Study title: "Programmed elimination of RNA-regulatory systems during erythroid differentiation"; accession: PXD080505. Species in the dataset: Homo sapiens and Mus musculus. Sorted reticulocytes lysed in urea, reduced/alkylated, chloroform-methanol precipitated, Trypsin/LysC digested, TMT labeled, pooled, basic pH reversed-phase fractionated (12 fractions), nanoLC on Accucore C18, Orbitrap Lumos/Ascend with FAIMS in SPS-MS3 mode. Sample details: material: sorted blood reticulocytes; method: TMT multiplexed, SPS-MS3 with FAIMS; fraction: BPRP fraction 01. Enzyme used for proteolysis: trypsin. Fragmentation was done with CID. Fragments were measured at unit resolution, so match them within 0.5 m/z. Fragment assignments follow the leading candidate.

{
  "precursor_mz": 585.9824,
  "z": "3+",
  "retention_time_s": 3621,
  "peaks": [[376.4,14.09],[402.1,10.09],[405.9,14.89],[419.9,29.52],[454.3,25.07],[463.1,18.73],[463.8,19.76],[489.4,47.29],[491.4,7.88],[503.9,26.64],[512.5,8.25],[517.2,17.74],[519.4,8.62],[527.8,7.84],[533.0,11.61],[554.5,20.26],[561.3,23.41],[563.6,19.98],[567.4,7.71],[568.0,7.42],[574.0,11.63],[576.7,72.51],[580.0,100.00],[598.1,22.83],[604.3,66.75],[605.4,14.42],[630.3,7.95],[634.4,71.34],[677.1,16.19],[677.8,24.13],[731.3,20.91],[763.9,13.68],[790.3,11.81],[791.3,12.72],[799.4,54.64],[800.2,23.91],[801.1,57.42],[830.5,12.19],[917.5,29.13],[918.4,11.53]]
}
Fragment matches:
376.4 → y1
489.4 → y2
604.3 → y3
561.3 → b3
576.7 → b9++
634.4 → b10++
568.0 → b9-H2O++
580.0 → prec-H2O+++
605.4 → y3 M+1
Possible sequences:
#1 [TMT6plex]-AMEAAQLADDLK[TMT6plex] with a sodium ion in place of a proton (+21.982 Da); the site is not settled (0.40)